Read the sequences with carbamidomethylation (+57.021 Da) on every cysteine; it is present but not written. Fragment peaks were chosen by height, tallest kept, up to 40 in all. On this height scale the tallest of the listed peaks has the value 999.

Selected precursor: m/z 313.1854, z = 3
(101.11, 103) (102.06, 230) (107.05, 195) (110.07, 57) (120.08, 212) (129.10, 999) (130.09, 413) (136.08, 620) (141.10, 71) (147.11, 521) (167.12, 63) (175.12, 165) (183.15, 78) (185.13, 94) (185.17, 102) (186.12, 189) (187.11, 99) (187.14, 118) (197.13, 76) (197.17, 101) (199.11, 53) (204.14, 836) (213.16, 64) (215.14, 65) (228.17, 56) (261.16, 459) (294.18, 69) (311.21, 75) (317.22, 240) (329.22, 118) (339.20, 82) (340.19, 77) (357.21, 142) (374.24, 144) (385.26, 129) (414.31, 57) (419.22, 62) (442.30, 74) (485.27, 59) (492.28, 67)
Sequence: KLDYTLGK
Conf.: 98%
PTMs: none; Elemental formula: C43H72N10O13; Theoretical neutral mass: 936.5280 Da; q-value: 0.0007; Protein: Kynurenine 3-monooxygenase (BNA4, Q5A7M3); Residues: 387-394; Organism: Candida albicans; Order not fixed by the main ion series: K1-D3, Y4-T5
Fragment annotation:
(101.11, 103)[a1] (102.06, 230)[?] (107.05, 195)[?] (110.07, 57)[?] (120.08, 212)[?] (129.10, 999)[y1-H2O] (130.09, 413)[y1-NH3] (136.08, 620)[Imm-Y] (141.10, 71)[?] (147.11, 521)[y1] (167.12, 63)[?] (175.12, 165)[?] (183.15, 78)[?] (185.13, 94)[?] (185.17, 102)[?] (186.12, 189)[y2-H2O] (187.11, 99)[y2-NH3] (187.14, 118)[int(TL-CO)] (197.13, 76)[int(TL-H2O)] (197.17, 101)[?] (199.11, 53)[?] (204.14, 836)[y2] (213.16, 64)[?] (215.14, 65)[int(TL)] (228.17, 56)[?] (261.16, 459)[?] (294.18, 69)[?] (311.21, 75)[?] (317.22, 240)[y3] (329.22, 118)[a3] (339.20, 82)[b3-H2O] (340.19, 77)[b3-NH3] (357.21, 142)[b3] (374.24, 144)[?] (385.26, 129)[?] (414.31, 57)[?] (419.22, 62)[?] (442.30, 74)[?] (485.27, 59)[?] (492.28, 67)[?]

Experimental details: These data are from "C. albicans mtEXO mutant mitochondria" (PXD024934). Species: Candida albicans. Recorded for this sample: material: isolated mitochondria; extract: FASP trypsin digest. The proteins had been digested by trypsin. Instrument: LTQ Orbitrap Elite (fragmentation by HCD).